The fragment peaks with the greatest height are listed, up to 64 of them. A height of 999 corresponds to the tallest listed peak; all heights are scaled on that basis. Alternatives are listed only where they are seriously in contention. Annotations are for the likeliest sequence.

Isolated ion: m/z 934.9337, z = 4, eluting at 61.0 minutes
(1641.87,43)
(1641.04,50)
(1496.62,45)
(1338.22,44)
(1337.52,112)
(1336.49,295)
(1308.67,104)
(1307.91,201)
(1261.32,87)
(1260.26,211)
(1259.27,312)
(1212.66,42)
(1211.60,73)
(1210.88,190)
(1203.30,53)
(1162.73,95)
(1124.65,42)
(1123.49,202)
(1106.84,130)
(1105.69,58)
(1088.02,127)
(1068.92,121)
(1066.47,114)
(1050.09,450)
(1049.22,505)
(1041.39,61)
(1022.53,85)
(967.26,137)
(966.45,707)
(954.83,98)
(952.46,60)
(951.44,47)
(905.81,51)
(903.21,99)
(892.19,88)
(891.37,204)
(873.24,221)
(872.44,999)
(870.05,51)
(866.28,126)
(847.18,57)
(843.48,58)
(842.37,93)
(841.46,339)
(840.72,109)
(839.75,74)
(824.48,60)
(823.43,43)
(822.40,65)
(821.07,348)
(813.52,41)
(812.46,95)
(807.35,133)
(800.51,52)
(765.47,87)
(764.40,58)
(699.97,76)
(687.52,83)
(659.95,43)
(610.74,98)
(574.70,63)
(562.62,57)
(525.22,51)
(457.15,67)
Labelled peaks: 951.44 = y9 | 1022.53 = y10 +A | 1049.22 = y19(2+) | 1105.69 = y20(2+) +L | 1210.88 = y22(2+) +PL | 807.35 = y22(3+) | 1259.27 = y23(2+) +P | 839.75 = y23(3+) | 1307.91 = y24(2+) +P | 872.44 = y24(3+) | 1336.49 = y25(2+) +G | 966.45 = y27(3+) +PQ | 1068.92 = y30(3+) +PPL | 841.46 = b8 | 1066.47 = b10 +PQ | 1123.49 = b11 +G | 610.74 = b12(2+) +P | 1641.04 = b16 | 821.07 = b16(2+) | 891.37 = y16(2+) or y25(3+) | 842.37 = b8 iso1 | 1124.65 = b11 iso1 | 1641.87 = b16 iso1
Leading candidate: DHSHGPPLPQGPPPLLPMSC(+57.02)SSC(+57.02)QHATFGTNGAQR (0.90)
PTMs: carbamidomethylation on C20 and carbamidomethylation on C23 | Chemical formula: C158H242N50O50S3 | Mass error: -1.0 ppm | Intensity explained: 59% | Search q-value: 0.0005 | Residues whose order the peaks leave open: D1-G5, P6-L8, P9-Q10, P14-L15, P17-H25, T27-R35

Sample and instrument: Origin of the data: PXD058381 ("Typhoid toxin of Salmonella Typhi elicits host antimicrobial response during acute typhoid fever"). The sample under study is from Homo sapiens. Conditions of this sample: material: blood plasma, immunodepleted of 14 abundant proteins. Proteins were digested with trypsin. Instrument used: LTQ Orbitrap Elite. Fragmentation used: CID. Fragment m/z values are accurate only to about 0.5.